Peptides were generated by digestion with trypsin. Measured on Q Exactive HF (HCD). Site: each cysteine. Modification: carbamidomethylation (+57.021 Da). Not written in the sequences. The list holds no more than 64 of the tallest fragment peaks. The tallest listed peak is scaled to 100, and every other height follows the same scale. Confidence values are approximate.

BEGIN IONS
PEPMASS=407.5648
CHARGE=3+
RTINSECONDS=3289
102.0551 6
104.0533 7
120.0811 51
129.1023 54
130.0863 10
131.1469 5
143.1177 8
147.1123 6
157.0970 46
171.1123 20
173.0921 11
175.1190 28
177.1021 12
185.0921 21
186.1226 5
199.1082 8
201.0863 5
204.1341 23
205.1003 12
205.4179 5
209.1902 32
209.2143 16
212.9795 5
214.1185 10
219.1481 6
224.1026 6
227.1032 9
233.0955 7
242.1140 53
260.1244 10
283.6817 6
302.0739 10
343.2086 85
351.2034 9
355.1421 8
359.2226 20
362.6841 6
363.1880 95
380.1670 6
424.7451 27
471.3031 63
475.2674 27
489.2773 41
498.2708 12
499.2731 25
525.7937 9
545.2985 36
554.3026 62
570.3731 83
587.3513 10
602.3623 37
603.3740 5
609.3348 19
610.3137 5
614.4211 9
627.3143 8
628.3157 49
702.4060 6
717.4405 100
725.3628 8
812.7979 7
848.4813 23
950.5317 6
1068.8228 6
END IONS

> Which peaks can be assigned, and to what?
mz,ion
175.12,y1+ +R
343.21,y3+ +PA
471.30,y4+ +K
570.37,y5+ +V
717.44,y6+ +F
359.22,y6++
848.48,y7+ +M
424.75,y7++
475.27,y8++ +T
525.79,y9++ +T
554.30,y10++ +G
171.11,b2+ +LG
545.30,y10-H2O++
143.12,a2+
205.10,int. TM-CO
233.10,int. TM
242.11,int. GTT-H2O
260.12,int. GTT
380.17,int. TMF
104.05,M immonium
120.08,F immonium

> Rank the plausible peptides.
LGTTMFVKPAR (confidence 99%)